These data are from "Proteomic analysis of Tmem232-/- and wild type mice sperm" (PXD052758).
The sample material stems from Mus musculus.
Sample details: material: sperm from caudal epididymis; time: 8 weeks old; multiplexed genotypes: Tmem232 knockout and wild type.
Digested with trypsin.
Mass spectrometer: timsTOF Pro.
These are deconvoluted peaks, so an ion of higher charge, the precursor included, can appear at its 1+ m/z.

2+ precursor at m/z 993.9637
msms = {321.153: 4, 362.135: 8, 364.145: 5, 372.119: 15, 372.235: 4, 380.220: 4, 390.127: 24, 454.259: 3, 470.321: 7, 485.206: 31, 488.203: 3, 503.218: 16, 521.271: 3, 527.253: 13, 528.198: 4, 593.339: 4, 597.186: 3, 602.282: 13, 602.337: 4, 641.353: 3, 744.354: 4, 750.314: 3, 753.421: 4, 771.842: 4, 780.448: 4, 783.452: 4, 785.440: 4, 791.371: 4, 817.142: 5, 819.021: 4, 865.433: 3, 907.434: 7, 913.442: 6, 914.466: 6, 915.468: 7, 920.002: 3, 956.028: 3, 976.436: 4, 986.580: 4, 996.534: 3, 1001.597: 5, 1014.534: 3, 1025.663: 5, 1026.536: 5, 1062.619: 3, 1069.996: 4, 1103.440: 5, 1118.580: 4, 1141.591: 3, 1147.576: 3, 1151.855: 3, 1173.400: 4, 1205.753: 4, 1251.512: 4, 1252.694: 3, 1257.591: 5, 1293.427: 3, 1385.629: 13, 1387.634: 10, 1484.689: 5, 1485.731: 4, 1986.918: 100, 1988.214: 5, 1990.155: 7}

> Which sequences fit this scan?
(ac)-MDTLVEDDIC(cam)ILNHEK
Conf.: 99%
Competing matches: nothing close

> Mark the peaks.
{"527.25": "y4+", "753.42": "y6+", "913.44": "y7+", "1026.54": "y8+", "1385.63": "y11+", "1484.69": "y12+", "907.43": "y15++", "390.13": "b3+", "503.22": "b4+", "602.28": "b5+", "372.12": "b3-H2O+", "485.21": "b4-H2O+", "362.14": "a3+"}

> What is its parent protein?
5-azacytidine-induced protein 2 (Azi2, Q9QYP6), residues 1 to 16.

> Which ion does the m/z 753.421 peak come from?
The ion observed at m/z 753.421 is y6+. It represents the last 6 residues (ILNHEK), charge 1+.